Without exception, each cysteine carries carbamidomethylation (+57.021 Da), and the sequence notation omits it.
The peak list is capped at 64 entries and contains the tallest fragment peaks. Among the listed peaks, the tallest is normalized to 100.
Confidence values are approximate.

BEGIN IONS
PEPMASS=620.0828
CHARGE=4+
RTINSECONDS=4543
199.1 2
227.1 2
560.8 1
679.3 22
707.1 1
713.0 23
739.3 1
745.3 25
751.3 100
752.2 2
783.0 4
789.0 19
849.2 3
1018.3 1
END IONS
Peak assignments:
849.2 y14++
713.0 y18+++
751.3 y19+++ +D
789.0 y20+++ +L
227.1 b2 +IL
679.3 y11++ or y17+++
Match: ILDTPLQHSDFFNVKELFSVK
Reliability: 0.90
Explained intensity: 81% | Cleavages seen: 4 of 20 | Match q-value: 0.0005 | Protein match: Small ribosomal subunit protein uS2m (Mrps2, Q924T2) | Protein positions: 59-79 | Species: Mus musculus | Residues the ladder does not order: T4-Q7, H8-K21

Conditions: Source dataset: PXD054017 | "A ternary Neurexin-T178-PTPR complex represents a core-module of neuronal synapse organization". Organisms in this study: Mus musculus and Rattus norvegicus. Sample details: material: brain membrane fraction; treatment: affinity purification with anti-GBRG2; method: Orbitrap Elite, CID top10. The sample was digested using trypsin. Fragment tolerance: 0.5 m/z.